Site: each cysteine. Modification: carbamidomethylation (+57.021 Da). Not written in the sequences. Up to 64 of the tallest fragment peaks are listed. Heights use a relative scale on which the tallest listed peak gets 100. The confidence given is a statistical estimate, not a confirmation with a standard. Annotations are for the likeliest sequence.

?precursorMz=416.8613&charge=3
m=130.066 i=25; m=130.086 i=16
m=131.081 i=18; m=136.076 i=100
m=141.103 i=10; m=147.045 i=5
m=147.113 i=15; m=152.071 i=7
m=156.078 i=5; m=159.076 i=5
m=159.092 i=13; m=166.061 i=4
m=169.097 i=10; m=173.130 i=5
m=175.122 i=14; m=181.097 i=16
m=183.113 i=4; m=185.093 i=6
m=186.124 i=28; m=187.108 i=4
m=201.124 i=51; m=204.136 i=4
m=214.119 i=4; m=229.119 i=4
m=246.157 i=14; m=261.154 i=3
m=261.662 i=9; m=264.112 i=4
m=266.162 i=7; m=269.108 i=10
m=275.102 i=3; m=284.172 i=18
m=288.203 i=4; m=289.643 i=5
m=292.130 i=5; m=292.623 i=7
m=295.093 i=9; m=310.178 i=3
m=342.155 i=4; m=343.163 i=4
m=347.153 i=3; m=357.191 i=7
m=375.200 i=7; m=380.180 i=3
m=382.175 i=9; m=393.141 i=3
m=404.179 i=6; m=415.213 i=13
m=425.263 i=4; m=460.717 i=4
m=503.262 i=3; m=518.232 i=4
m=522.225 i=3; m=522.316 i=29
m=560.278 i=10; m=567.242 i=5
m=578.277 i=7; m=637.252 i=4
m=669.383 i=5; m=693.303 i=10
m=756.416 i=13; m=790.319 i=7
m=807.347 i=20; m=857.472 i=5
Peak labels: 136.076 -> imm(Y), 186.124 -> a2, 807.347 -> y6, 284.172 -> y2, 130.086 -> y1-NH3, 147.113 -> y1, 415.213 -> y3, 693.303 -> y5, 790.319 -> y6-NH3, 578.277 -> y4, 266.162 -> y2-H2O, 404.179 -> y6++, 289.643 -> y4++, 214.119 -> b2, 460.717 -> y7++, 518.232 -> y8++, 343.163 -> int DIN, 347.153 -> y5++, 393.141 -> int NDY
Putative peptide: NVDINDYMHK (firm)
PTMs: none
Calculated monoisotopic mass: 1247.5605 Da
Precursor error: +1.3 ppm
Matched intensity: 41%
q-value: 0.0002
Observed mass: 1247.562 Da

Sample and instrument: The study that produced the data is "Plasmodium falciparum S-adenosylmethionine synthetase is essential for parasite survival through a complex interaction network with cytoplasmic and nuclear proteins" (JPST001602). The sample: organism: Plasmodium falciparum; strain: NF54; extract: streptavidin pull-down of biotinylated proteins; method: nanoLC-MS/MS Orbitrap Exploris 480 DDA positive mode. Digest: trypsin. Peptide fragmentation: HCD.